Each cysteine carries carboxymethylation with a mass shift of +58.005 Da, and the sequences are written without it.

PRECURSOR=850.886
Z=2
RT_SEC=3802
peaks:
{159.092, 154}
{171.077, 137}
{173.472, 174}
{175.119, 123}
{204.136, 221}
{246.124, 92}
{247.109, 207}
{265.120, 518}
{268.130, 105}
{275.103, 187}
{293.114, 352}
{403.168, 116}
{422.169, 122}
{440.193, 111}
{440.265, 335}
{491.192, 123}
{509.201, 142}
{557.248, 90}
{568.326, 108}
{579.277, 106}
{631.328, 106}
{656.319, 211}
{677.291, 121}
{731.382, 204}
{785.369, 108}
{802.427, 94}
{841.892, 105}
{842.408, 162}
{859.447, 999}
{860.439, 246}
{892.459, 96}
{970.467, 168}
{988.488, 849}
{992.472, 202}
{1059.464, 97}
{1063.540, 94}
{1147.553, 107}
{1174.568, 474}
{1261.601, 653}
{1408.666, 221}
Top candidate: EYFSWEGAYQHVGK
Confidence in the match: firm, 99%
Modifications: none
Theoretical neutral mass: 1699.7631 Da
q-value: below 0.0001
Precursor neutral mass: 1699.757 Da
Order not fixed by the main ion series: E1-Y2, H11-V12, G13-K14
Peak assignments: imm(W) at 159.09, y2 at 204.14, a2 at 265.12, b2-H2O at 275.10, b2 at 293.11, b3-H2O at 422.17, y4 at 440.27, b4-H2O at 509.20, y5 at 568.33, y10-NH3 2+ at 579.28, y6 at 731.38, y7 at 802.43, precursor-H2O 2+ at 841.89, y8-NH3 at 842.41, y8 at 859.45, y9-H2O at 970.47, y9 at 988.49, y10 at 1174.57, y11 at 1261.60, y12 at 1408.67

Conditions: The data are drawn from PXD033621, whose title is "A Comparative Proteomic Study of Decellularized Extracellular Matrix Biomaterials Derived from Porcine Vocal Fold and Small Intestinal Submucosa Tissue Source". Material from Sus scrofa was analysed. Conditions of this sample: material: vocal fold; treatment: decellularized. The proteins had been digested by trypsin. Data acquired on Orbitrap Fusion.